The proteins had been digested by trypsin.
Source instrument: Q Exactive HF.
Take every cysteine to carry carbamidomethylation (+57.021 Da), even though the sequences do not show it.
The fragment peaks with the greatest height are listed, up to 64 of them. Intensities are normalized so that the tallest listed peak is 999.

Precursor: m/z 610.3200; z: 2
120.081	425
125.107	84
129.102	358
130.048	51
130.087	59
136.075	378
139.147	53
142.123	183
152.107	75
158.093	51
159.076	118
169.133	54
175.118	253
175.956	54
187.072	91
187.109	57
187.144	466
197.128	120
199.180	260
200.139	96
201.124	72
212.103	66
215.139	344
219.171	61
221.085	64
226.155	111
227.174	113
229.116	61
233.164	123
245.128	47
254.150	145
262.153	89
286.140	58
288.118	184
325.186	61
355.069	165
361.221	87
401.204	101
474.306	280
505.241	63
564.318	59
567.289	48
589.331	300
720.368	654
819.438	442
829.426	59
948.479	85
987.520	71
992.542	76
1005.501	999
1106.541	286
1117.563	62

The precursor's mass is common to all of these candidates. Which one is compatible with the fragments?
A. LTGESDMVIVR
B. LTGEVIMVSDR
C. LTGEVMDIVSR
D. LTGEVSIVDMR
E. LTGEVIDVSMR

C (LTGEVMDIVSR).

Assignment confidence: very strong, 99%
Peaks accounted for:
- 158.093: y1-NH3
- 159.076: int. TG
- 175.118: y1
- 187.072: int. GE
- 187.109: int. VS
- 187.144: a2
- 197.128: b2-H2O
- 201.124: int. EV-CO
- 215.139: b2
- 229.116: int. EV
- 245.128: y2-NH3
- 254.150: b3-H2O
- 262.153: y2
- 286.140: int. GEV
- 288.118: int. TGE
- 361.221: y3
- 401.204: b4
- 474.306: y4
- 589.331: y5
- 720.368: y6
- 819.438: y7
- 948.479: y8
- 1005.501: y9
- 1106.541: y10